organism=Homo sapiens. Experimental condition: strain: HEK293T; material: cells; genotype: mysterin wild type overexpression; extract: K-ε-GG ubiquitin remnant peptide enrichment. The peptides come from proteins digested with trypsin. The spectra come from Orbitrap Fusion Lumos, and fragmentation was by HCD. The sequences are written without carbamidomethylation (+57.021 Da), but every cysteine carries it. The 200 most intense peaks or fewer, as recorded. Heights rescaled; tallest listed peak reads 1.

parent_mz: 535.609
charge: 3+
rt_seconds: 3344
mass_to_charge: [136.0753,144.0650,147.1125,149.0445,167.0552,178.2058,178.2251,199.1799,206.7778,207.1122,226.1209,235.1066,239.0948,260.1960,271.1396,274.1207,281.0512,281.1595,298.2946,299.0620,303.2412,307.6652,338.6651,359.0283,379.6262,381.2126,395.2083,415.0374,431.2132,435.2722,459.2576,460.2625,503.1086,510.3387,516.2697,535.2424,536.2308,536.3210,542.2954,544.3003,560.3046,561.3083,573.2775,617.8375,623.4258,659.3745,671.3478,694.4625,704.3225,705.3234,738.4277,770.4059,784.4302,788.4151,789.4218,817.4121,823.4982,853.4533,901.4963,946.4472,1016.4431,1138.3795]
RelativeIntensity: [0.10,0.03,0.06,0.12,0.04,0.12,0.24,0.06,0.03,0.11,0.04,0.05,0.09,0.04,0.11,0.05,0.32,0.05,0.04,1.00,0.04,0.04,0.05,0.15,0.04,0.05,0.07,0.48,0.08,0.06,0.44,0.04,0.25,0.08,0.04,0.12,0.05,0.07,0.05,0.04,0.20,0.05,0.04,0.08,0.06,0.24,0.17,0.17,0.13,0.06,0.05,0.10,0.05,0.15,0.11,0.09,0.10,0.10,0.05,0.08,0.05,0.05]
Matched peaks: 147.1125 [y(1) +K] | 459.2576 [y(4) +PQS] | 560.3046 [y(5) +T] | 659.3745 [y(6) +V] | 788.4151 [y(7) +E] | 901.4963 [y(8) +I] | 431.2132 [b(3) +MGK(gg)] | 544.3003 [b(4) +L] | 704.3225 [b(5) +C] | 817.4121 [b(6) +I] | 946.4472 [b(7) +E] | 542.2954 [y(5)-H2O] | 770.4059 [y(7)-H2O] | 460.2625 [y(4) isotope] | 561.3083 [y(5) isotope] | 705.3234 [b(5) isotope] | 789.4218 [y(7) isotope]
Match: MGK(gg)LCIEVTPQSK, 99%
Molecular formula: C67H117N19O22S2
Intensity explained: 28%
Cleavages seen: 8 of 12
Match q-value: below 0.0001
From protein: ATP-binding cassette sub-family E member 1 (ABCE1, P61221)
Taxon: Homo sapiens
Measured neutral mass: 1603.805 Da
Residues the ladder does not order: M1-K3, P10-S12